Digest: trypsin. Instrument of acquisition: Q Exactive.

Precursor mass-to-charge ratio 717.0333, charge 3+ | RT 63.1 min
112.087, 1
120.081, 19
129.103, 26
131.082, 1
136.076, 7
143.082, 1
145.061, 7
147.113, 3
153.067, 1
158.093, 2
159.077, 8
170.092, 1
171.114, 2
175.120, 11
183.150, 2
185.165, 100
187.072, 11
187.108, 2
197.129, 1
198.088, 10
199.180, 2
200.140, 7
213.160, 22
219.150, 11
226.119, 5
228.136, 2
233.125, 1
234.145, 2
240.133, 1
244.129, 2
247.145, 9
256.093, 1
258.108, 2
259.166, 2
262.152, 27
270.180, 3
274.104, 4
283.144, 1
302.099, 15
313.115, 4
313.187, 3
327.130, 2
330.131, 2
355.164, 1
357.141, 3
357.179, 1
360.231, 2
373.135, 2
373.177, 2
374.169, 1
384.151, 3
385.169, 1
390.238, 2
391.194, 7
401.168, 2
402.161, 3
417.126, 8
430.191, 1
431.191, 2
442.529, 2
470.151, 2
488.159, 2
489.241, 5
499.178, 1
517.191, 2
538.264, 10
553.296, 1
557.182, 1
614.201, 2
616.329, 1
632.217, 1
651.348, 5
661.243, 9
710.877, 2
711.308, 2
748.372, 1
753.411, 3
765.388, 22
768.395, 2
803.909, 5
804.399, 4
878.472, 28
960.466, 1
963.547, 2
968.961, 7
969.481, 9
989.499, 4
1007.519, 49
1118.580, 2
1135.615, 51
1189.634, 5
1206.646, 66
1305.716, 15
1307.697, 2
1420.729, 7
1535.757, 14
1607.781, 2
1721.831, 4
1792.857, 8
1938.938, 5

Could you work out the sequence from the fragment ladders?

Charge 3+ and m/z 717.0333 put the neutral mass of the precursor at 2148.078 Da.

y ladder (C-terminus first), start = water + proton (19.018):
y1 175.120: +156.102 = R
y2 262.152: +87.032 = S
y3 391.194: +129.042 = E
y4 538.264: +147.070 = F
y5 651.348: +113.084 = L/I
y6 765.388: +114.040 = N
y7 878.472: +113.084 = L/I
y8 1007.519: +129.047 = E
y9 1135.615: +128.096 = K
y10 1206.646: +71.031 = A
y11 1305.716: +99.070 = V
y12 1420.729: +115.013 = D
y13 1535.757: +115.028 = D
y ion 1721.831: +186.074 = perhaps W, or A + D, or E + G (order unknown)
y ion 1792.857: +71.026 = A
Last y -> MH+ (whole peptide): 356.23 = an unread stretch

b series | from N-terminus | start H+ (1.007):
b2 213.160: +212.153 = perhaps L/I + V (order unknown)
b3 270.180: +57.020 = G

Joining the ladders at b 270.180 and y 1792.857: 87.06 = S

What the steps support is [gap 212.153]GSA[gap 186.074]DDVAKELNLFESR; they leave the rest open. Mass does not tell L from I, so L stands for either.

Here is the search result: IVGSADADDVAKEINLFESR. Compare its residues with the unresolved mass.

- IV: calculated 212.152, observed 212.153
- DA: calculated 186.064, observed 186.074
The peptide's calculated mass is 2148.070 Da.

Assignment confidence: confident, 99%
Labelled peaks: 112.09 = imm. R-NH3, 120.08 = imm. F, 131.08 = SA-CO internal, 145.06 = GS internal, 158.09 = y1-NH3, 159.08 = SA internal, 171.11 = VA internal, 175.12 = y1, 185.17 = a2, 187.07 = AD internal, 200.14 = AK internal, 213.16 = b2, 226.12 = VGS-H2O internal, 228.14 = IN internal, 244.13 = VGS internal, 256.09 = SAD-H2O internal, 258.11 = ADA internal, 262.15 = y2, 270.18 = b3, 274.10 = SAD internal, 302.10 = DAD internal, 330.13 = DDV internal, 357.18 = EIN internal, 373.14 = ADAD internal, 373.18 = y3-H2O, 374.17 = y3-NH3, 391.19 = y3, 401.17 = ADDV internal, 417.13 = DADD internal, 538.26 = y4, 651.35 = y5, 710.88 = y12++, 748.37 = y6-NH3, 765.39 = y6, 768.40 = y13++, 803.91 = y14++, 878.47 = y7, 960.47 = y18-NH3++, 968.96 = y18++, 989.50 = y8-H2O, 1007.52 = y8, 1118.58 = y9-NH3, 1135.62 = y9, 1189.63 = y10-NH3, 1206.65 = y10, 1305.72 = y11, 1420.73 = y12, 1535.76 = y13, 1721.83 = y15, 1792.86 = y16